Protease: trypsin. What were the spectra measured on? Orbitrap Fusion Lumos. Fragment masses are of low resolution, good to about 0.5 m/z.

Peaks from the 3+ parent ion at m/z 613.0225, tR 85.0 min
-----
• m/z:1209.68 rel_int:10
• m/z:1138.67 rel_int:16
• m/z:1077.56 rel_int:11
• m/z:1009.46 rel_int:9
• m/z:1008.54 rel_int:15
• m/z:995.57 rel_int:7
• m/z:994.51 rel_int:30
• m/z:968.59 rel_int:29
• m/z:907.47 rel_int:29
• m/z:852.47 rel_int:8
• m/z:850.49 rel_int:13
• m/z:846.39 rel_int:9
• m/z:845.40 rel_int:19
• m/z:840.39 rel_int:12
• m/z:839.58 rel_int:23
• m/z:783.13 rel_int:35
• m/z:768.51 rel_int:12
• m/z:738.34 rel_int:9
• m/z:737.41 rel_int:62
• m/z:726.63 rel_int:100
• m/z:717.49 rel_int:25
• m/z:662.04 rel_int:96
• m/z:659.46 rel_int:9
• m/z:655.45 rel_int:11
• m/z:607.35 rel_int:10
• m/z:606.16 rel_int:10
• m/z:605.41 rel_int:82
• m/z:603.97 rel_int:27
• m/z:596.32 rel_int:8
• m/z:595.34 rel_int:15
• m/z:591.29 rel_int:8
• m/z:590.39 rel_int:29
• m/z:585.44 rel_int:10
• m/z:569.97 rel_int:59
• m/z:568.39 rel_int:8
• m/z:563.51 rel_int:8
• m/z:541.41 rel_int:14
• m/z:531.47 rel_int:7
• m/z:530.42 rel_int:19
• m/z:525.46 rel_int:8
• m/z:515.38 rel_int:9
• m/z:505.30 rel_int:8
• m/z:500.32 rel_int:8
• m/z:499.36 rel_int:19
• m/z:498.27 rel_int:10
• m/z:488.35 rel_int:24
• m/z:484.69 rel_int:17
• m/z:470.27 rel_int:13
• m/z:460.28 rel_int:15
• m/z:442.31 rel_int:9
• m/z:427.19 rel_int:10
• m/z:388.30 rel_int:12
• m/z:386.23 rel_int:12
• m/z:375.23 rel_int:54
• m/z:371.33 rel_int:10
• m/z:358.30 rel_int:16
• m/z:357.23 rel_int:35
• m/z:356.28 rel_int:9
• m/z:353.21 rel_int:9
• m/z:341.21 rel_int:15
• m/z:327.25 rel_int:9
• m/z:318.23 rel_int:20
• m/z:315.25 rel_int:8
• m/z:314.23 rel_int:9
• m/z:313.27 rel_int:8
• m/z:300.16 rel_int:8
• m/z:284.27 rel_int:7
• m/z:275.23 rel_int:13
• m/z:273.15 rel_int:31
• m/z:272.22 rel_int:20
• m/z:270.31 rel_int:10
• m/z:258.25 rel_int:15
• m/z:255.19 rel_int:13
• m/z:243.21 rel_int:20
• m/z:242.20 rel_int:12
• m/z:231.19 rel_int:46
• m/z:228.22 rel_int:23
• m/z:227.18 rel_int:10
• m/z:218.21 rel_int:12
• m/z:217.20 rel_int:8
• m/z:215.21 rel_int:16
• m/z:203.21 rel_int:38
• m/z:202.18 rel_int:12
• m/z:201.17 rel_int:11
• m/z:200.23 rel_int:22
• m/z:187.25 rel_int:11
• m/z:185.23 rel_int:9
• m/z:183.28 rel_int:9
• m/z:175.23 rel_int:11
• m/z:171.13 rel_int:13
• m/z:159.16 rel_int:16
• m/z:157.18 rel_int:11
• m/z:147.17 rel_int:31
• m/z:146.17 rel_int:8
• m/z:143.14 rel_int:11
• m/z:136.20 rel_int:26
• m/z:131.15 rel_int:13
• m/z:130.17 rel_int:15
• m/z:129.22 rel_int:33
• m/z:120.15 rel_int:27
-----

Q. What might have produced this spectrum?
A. ASNLELAGLEALRPLAAK (99%)

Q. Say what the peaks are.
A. 147.17 (y1); 218.21 (y2); 499.36 (y5); 655.45 (y6); 768.51 (y7); 839.58 (y8); 968.59 (y9); 541.41 (y10^2+); 1138.67 (y11); 569.97 (y11^2+); 1209.68 (y12); 605.41 (y12^2+); 662.04 (y13^2+); 726.63 (y14^2+); 783.13 (y15^2+); 159.16 (b2); 273.15 (b3); 386.23 (b4); 515.38 (b5); 129.22 (y1-18); 272.22 (y3-17); 255.19 (b3-18); 498.27 (b5-17); 852.47 (b9-17); 484.69 (y9^2+ or y14^3+); 500.32 (y5 13C); 840.39 (y8 13C)

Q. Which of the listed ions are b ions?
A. b2, b3, b4 and b5.

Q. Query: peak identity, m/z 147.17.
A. m/z 147.17, ion y1, the last residue (K), charge 1+.

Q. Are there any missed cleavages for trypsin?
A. It has none.

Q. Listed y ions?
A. y1, y2, y5, y6, y7, y8, y9, y10, y11, y12, y13, y14 and y15.